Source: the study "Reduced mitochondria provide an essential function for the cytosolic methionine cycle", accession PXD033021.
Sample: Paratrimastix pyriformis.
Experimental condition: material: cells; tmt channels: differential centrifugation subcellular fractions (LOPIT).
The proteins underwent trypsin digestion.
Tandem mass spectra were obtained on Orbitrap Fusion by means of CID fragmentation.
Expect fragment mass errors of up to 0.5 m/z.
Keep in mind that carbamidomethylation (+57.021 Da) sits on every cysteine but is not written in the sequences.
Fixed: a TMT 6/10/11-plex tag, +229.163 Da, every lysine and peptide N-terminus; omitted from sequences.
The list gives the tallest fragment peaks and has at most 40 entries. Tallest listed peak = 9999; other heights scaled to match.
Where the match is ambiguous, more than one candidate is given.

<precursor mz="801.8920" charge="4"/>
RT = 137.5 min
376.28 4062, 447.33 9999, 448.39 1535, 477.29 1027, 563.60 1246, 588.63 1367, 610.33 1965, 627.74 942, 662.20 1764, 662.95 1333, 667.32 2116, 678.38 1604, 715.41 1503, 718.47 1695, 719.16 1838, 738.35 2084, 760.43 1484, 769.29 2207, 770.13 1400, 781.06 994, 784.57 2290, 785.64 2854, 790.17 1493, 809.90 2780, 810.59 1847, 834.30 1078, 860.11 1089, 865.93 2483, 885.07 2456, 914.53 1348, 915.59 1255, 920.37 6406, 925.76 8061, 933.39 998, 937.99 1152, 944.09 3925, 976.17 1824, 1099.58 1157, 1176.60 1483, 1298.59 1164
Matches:
1) DQIESMGGEFLTVNVTEDGN[+0.9840]GGGGYAK: 90%
Modified residues: deamidation on N20 | Molecular formula: C131[13C]8H216N32[15N]2O50S | Theoretical neutral mass: 3203.5334 Da | Explained intensity: 49% | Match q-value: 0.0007 | Protein: NAD(P) transhydrogenase, mitochondrial (PAPYR_8461, B0F474) | Protein positions: 743-769 | Organism: Paratrimastix pyriformis | Neutral mass: 3203.539 Da | Residues the ladder does not order: D1-E4, S5-M6, G7-E9, F10-L11, V13-V15, E17-G19, N20-G23
Peak identities:
  376.28 y1
  447.33 y2
  448.39 y2 iso1
  477.29 y8^2
  610.33 y3
  667.32 y4
  678.38 y12^2
  715.41 b4
  809.90 b13-H2O^2
  834.30 y15^2
  885.07 y16^2
  925.76 b15^2
  933.39 b6
  976.17 b16^2
  1176.60 b9
  1298.59 b24^2